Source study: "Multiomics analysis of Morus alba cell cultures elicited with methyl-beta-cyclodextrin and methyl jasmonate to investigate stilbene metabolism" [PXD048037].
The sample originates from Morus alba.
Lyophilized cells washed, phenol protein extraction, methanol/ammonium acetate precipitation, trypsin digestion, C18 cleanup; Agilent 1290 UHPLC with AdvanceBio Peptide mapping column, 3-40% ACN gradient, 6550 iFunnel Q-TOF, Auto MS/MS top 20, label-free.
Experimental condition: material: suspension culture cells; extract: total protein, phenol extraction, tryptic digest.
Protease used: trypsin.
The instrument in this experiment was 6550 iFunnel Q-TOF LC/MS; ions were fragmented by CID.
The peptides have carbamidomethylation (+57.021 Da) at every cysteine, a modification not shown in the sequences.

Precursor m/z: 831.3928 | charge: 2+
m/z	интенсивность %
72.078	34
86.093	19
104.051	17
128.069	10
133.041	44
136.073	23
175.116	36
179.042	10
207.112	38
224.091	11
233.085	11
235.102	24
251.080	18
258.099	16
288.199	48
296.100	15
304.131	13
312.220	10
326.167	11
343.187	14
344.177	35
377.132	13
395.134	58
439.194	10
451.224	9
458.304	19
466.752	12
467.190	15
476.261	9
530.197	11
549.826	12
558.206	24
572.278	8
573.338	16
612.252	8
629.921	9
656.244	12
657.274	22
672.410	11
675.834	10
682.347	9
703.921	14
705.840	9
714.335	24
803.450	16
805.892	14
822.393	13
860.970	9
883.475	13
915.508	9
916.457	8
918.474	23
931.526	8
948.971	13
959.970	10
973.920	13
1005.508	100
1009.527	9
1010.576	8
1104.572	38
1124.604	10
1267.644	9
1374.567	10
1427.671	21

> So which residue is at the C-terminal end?
Residue: arginine (R).

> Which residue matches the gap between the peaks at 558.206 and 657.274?
Delta = 99.068; match: valine (V) (residue mass 99.068).

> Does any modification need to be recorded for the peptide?
Negative.

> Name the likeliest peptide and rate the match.
  SFCYVSDMVDGLIR, probability 0.99

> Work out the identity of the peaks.
175.116	y1
288.199	y2
458.304	y4
573.338	y5
672.410	y6
803.450	y7
918.474	y8
1005.508	y9
1104.572	y10
1267.644	y11
1427.671	y12
714.335	y12 2+
395.134	b3
558.206	b4
657.274	b5
1374.567	b12
451.224	y8-NH3 2+
377.132	b3-H2O
207.112	a2
822.393	precursor-H2O 2+
72.078	Imm-V
104.051	Imm-M
136.073	Imm-Y

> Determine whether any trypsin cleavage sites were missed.
None present.

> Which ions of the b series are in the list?
b3, b4, b5 and b12.

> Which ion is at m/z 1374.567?
That peak, m/z 1374.567, is b12: the first 12 residues (SFCYVSDMVDGL), charge 1+.